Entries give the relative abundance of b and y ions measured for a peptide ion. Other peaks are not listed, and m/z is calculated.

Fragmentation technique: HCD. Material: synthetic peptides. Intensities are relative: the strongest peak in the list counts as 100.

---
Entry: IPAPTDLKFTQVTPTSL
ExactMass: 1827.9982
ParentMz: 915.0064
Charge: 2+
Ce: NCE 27
peaks:
- Mz: 211.144
  intensity: 15
  ann: "b2"
- Mz: 219.134
  intensity: 7
  ann: "y2"
- Mz: 282.181
  intensity: 14
  ann: "b3"
- Mz: 320.182
  intensity: 6
  ann: "y3"
- Mz: 379.234
  intensity: 1
  ann: "b4"
- Mz: 417.234
  intensity: 100
  ann: "y4"
- Mz: 480.282
  intensity: 1
  ann: "b5"
- Mz: 518.282
  intensity: 25
  ann: "y5"
- Mz: 595.309
  intensity: 9
  ann: "b6"
- Mz: 617.350
  intensity: 1
  ann: "y6"
- Mz: 656.369
  intensity: 3
  ann: "b12²⁺"
- Mz: 706.893
  intensity: 8
  ann: "b13²⁺"
- Mz: 708.393
  intensity: 5
  ann: "b7"
- Mz: 745.409
  intensity: 1
  ann: "y7"
- Mz: 755.419
  intensity: 3
  ann: "b14²⁺"
- Mz: 774.419
  intensity: 6
  ann: "y14²⁺"
- Mz: 805.943
  intensity: 5
  ann: "b15²⁺"
- Mz: 809.938
  intensity: 1
  ann: "y15²⁺"
- Mz: 836.488
  intensity: 4
  ann: "b8"
- Mz: 849.459
  intensity: 4
  ann: "b16²⁺"
- Mz: 858.464
  intensity: 8
  ann: "y16²⁺"
- Mz: 983.556
  intensity: 2
  ann: "b9"
- Mz: 1084.604
  intensity: 3
  ann: "b10"
- Mz: 1121.620
  intensity: 2
  ann: "y10"
- Mz: 1212.662
  intensity: 4
  ann: "b11"
- Mz: 1234.704
  intensity: 2
  ann: "y11"
- Mz: 1311.731
  intensity: 11
  ann: "b12"
- Mz: 1412.778
  intensity: 27
  ann: "b13"
- Mz: 1547.832
  intensity: 6
  ann: "y14"
- Mz: 1618.869
  intensity: 4
  ann: "y15"

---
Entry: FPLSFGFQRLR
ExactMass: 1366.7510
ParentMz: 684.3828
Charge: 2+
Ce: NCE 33
peaks:
- Mz: 175.119
  intensity: 52
  ann: "y1"
- Mz: 245.128
  intensity: 43
  ann: "b2"
- Mz: 288.203
  intensity: 10
  ann: "y2"
- Mz: 358.213
  intensity: 13
  ann: "b3"
- Mz: 388.730
  intensity: 2
  ann: "y6²⁺"
- Mz: 444.304
  intensity: 2
  ann: "y3"
- Mz: 445.245
  intensity: 14
  ann: "b4"
- Mz: 462.264
  intensity: 6
  ann: "y7²⁺"
- Mz: 505.780
  intensity: 13
  ann: "y8²⁺"
- Mz: 562.322
  intensity: 15
  ann: "y9²⁺"
- Mz: 572.363
  intensity: 4
  ann: "y4"
- Mz: 592.313
  intensity: 2
  ann: "b5"
- Mz: 597.327
  intensity: 2
  ann: "b10²⁺"
- Mz: 610.849
  intensity: 100
  ann: "y10²⁺"
- Mz: 649.334
  intensity: 1
  ann: "b6"
- Mz: 719.431
  intensity: 5
  ann: "y5"
- Mz: 776.453
  intensity: 14
  ann: "y6"
- Mz: 923.521
  intensity: 10
  ann: "y7"
- Mz: 1010.553
  intensity: 24
  ann: "y8"
- Mz: 1080.562
  intensity: 13
  ann: "b9"
- Mz: 1123.637
  intensity: 18
  ann: "y9"
- Mz: 1193.647
  intensity: 10
  ann: "b10"
- Mz: 1220.690
  intensity: 4
  ann: "y10"

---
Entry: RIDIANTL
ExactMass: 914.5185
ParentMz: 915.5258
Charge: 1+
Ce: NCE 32
peaks:
- Mz: 233.150
  intensity: 3
  ann: "y2"
- Mz: 270.192
  intensity: 10
  ann: "b2"
- Mz: 347.193
  intensity: 1
  ann: "y3"
- Mz: 385.219
  intensity: 100
  ann: "b3"
- Mz: 498.303
  intensity: 17
  ann: "b4"
- Mz: 569.341
  intensity: 9
  ann: "b5"
- Mz: 683.383
  intensity: 13
  ann: "b6"
- Mz: 784.431
  intensity: 10
  ann: "b7"

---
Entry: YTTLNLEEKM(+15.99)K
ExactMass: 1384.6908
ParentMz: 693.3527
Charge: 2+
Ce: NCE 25
peaks:
- Mz: 147.113
  intensity: 13
  ann: "y1"
- Mz: 265.118
  intensity: 39
  ann: "b2"
- Mz: 294.148
  intensity: 18
  ann: "y2"
- Mz: 366.166
  intensity: 16
  ann: "b3"
- Mz: 422.243
  intensity: 26
  ann: "y3"
- Mz: 454.231
  intensity: 5
  ann: "y7²⁺"
- Mz: 479.250
  intensity: 5
  ann: "b4"
- Mz: 510.773
  intensity: 13
  ann: "y8²⁺"
- Mz: 551.286
  intensity: 26
  ann: "y4"
- Mz: 561.297
  intensity: 100
  ann: "y9²⁺"
- Mz: 593.293
  intensity: 11
  ann: "b5"
- Mz: 611.821
  intensity: 39
  ann: "y10²⁺"
- Mz: 680.328
  intensity: 37
  ann: "y5"
- Mz: 706.377
  intensity: 8
  ann: "b6"
- Mz: 793.412
  intensity: 29
  ann: "y6"
- Mz: 835.420
  intensity: 5
  ann: "b7"
- Mz: 907.455
  intensity: 71
  ann: "y7"
- Mz: 964.462
  intensity: 8
  ann: "b8"
- Mz: 1020.539
  intensity: 29
  ann: "y8"
- Mz: 1092.557
  intensity: 5
  ann: "b9"
- Mz: 1121.587
  intensity: 47
  ann: "y9"
- Mz: 1222.635
  intensity: 5
  ann: "y10"
- Mz: 1239.593
  intensity: 11
  ann: "b10"